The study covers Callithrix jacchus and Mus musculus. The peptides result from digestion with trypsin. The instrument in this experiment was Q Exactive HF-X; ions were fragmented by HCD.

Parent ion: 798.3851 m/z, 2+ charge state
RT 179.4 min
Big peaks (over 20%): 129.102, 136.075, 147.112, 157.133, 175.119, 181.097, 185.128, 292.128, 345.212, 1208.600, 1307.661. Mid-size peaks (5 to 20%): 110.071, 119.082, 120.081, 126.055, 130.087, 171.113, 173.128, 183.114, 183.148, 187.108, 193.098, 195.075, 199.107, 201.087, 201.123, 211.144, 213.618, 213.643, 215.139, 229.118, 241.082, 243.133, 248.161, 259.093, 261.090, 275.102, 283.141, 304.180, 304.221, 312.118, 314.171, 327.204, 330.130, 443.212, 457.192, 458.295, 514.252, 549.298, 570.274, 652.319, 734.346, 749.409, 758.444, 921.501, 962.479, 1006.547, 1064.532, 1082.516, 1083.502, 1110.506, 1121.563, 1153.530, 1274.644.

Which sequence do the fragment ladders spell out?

The 2+ precursor ion, m/z 798.3851, has neutral mass 1594.756 Da.

Reading from the C-terminal end, the y series starts at water plus a proton (19.018):
y1 147.112: +128.094 = K
y2 248.161: +101.049 = T
y3 345.212: +97.051 = P
y4 458.295: +113.083 = L/I
y? 758.444: +300.149 = a gap (residues unknown)
y? 921.501: +163.057 = Y
y? 1082.516: +161.015 = C(+58.01)
Last y ion to MH+: 513.25 = a gap (residues unknown)

b ladder from the N-terminus, baseline proton = 1.007:
b2 185.128: +184.121 = a gap that may be A + L/I (this step gives no order)
b3 314.171: +129.043 = E
b4 443.212: +129.041 = E
b5 514.252: +71.040 = A

These steps get as far as [184.121 Da]EEAC[Carboxymethyl]Y[300.149 Da]LPTK, leaving the gaps open. Each L may be isoleucine.

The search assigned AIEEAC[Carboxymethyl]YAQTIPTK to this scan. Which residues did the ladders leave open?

AI accounts for the 184.121 gap (calc. 184.121).
AQT accounts for the 300.149 gap (calc. 300.143).
Peptide mass: 1594.755 Da (calculated).

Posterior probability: 0.99
Ion assignments: 129.102 (y1-H2O), 130.087 (y1-NH3), 136.075 (immonium Y), 147.112 (y1), 157.133 (a2), 185.128 (b2), 248.161 (y2), 312.118 (int(EEA-H2O)), 314.171 (b3), 327.204 (y3-H2O), 330.130 (int(EEA)), 345.212 (y3), 443.212 (b4), 458.295 (y4), 514.252 (b5), 758.444 (y7), 921.501 (y8), 1082.516 (y9)